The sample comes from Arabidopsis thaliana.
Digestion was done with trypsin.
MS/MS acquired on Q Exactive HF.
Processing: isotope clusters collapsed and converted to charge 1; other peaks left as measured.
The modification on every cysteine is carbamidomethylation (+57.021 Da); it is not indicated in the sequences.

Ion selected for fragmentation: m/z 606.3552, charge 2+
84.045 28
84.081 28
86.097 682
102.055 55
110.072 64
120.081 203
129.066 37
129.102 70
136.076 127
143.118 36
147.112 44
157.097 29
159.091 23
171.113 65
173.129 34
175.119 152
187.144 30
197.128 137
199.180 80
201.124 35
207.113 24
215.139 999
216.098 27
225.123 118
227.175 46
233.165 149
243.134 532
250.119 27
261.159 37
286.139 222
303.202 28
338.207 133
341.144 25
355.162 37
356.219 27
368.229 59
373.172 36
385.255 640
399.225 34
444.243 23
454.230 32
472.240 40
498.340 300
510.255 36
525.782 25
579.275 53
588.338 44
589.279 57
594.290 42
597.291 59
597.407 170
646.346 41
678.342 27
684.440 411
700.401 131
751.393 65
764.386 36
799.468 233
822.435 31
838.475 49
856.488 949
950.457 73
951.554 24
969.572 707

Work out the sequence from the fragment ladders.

Neutral precursor mass: 1210.696 Da, from m/z 606.3552 at charge 2+.

Take water plus a proton (19.018) as the start and read the y series from the C-terminus:
y1 175.119: +156.101 = R
y3 385.255: +210.136 = a gap (could be L/I + P, in either order)
y4 498.340: +113.085 = L/I
y5 597.407: +99.067 = V
y6 684.440: +87.033 = S
y7 799.468: +115.028 = D
y8 856.488: +57.020 = G
y9 969.572: +113.084 = L/I
The whole peptide (MH+) lies 242.13 above the last y ion, matching a gap (could be E + L/I, or K + N, in either order)

b series, N-terminal end first, starting from the mass of a proton (1.007):
b2 243.134: +242.127 = a gap (could be E + L/I, or K + N, in either order)
b3 356.219: +113.085 = L/I

Sequence with mass gaps: [242.127]LGDSVL[210.136]R. Each L may be isoleucine.

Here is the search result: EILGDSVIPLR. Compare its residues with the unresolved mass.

- EI: calculated 242.127, observed 242.127
- PL: calculated 210.137, observed 210.136
Whole peptide: calculated 1210.692 Da, measured 1210.696.

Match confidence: 0.99
Assignments: 215.139 (a(2)) | 856.488 (y(8)) | 969.572 (y(9)) | 86.097 (imm(L/I)) | 385.255 (y(3)) | 243.134 (b(2)) | 684.440 (y(6)) | 498.340 (y(4)) | 799.468 (y(7)) | 286.139 (int LGD) | 597.407 (y(5)) | 175.119 (y(1)) | 338.207 (b(3)-H2O) | 225.123 (b(2)-H2O) | 199.180 (int IL-CO) | 171.113 (int LG) | 368.229 (y(3)-NH3) | 597.291 (b(6)-H2O) | 102.055 (a(1)) | 838.475 (y(8)-H2O) | 227.175 (int IL) | 510.255 (b(5)-H2O) | 143.118 (int LG-CO) | 373.172 (int LGDS) | 399.225 (int ILGD) | 84.045 (imm(E-H2O)) | 356.219 (b(3)) | 951.554 (y(9)-H2O)